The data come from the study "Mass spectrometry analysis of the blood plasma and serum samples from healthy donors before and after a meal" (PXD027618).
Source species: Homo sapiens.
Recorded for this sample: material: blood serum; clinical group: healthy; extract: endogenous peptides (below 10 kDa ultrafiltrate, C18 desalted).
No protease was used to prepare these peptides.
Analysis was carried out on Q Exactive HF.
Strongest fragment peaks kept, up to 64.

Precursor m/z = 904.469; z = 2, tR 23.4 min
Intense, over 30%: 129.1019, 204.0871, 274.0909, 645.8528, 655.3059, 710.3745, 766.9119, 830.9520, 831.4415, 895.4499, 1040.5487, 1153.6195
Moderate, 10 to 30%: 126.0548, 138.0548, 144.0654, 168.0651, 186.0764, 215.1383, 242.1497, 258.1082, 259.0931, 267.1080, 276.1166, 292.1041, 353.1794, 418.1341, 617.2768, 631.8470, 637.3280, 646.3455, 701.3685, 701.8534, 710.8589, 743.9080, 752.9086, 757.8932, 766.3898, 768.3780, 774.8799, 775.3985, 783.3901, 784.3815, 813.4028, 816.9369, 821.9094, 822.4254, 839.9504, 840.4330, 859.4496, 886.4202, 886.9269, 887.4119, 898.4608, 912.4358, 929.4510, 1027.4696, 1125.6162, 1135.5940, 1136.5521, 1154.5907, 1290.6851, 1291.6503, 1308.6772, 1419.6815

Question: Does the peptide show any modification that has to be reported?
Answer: No modification to report.

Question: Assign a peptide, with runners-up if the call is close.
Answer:
1. ELQEGARQKLHELQE [0.99]

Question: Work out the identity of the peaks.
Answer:
m/z 215.1383: a2
m/z 242.1497: int. LQ
m/z 258.1082: y2-H2O
m/z 259.0931: y2-NH3
m/z 267.1080: int. HE
m/z 276.1166: y2
m/z 353.1794: b3-H2O
m/z 637.3280: b11-NH3 2+
m/z 645.8528: b11 2+
m/z 646.3455: y11-NH3 2+
m/z 655.3059: y5
m/z 701.3685: b12-H2O 2+
m/z 701.8534: b12-NH3 2+
m/z 710.3745: b12 2+
m/z 710.8589: y12-NH3 2+
m/z 757.8932: b13-H2O 2+
m/z 766.3898: b7-H2O
m/z 766.9119: b13 2+
m/z 768.3780: y6
m/z 774.8799: y13-NH3 2+
m/z 783.3901: y13 2+
m/z 784.3815: b7
m/z 821.9094: b14-H2O 2+
m/z 822.4254: b14-NH3 2+
m/z 830.9520: b14 2+
m/z 831.4415: y14-NH3 2+
m/z 839.9504: y14 2+
m/z 895.4499: prec-H2O 2+
m/z 912.4358: b8
m/z 1040.5487: b9
m/z 1125.6162: a10
m/z 1135.5940: b10-H2O
m/z 1153.6195: b10
m/z 1290.6851: b11
m/z 1291.6503: y11-NH3
m/z 1308.6772: y11
m/z 1419.6815: b12